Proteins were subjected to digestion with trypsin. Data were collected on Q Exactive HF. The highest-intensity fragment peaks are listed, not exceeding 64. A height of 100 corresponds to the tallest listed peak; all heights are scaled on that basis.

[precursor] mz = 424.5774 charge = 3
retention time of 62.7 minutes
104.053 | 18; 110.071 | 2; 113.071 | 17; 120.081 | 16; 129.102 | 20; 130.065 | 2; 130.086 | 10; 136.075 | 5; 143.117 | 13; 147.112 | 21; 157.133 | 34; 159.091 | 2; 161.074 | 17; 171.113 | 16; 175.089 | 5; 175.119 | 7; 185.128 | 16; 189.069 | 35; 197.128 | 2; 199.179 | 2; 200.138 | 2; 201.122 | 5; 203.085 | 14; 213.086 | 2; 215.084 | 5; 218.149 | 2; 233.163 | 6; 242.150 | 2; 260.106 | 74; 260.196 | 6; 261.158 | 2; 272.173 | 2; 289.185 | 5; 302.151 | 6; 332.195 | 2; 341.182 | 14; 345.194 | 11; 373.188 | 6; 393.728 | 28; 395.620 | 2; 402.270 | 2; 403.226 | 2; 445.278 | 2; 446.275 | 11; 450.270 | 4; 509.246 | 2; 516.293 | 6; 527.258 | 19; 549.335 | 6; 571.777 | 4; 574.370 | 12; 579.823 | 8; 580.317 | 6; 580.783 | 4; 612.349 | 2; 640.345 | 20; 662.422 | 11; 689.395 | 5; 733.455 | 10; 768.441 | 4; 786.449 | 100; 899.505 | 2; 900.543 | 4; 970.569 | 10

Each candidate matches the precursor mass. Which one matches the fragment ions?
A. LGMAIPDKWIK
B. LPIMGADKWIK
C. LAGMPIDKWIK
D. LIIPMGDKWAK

Option A, LGMAIPDKWIK. Matches among the b and y ions: 13 for A, 6 for B, 10 for C and 3 for D.

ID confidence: almost certain, 99%
Fragment annotation: 104.053 -> M immonium, 129.102 -> y(1)-H2O, 130.086 -> y(1)-NH3, 143.117 -> a(2), 147.112 -> y(1), 159.091 -> W immonium, 171.113 -> b(2), 260.106 -> int(GMA), 260.196 -> y(2), 302.151 -> b(3), 341.182 -> int(PDK), 345.194 -> a(4), 373.188 -> b(4), 393.728 -> y(6)++, 446.275 -> y(3), 450.270 -> y(7)++, 527.258 -> int(PDKW), 574.370 -> y(4), 579.823 -> y(10)++, 640.345 -> int(PDKWI), 689.395 -> y(5), 768.441 -> y(6)-H2O, 786.449 -> y(6), 970.569 -> y(8)
Likely co-fragmented peptide: IALFIAAK (2+), giving 185.128 -> b(2), 218.149 -> y(2), 289.185 -> y(3), 402.270 -> y(4), 445.278 -> b(4), 549.335 -> y(5), 662.422 -> y(6), 733.455 -> y(7)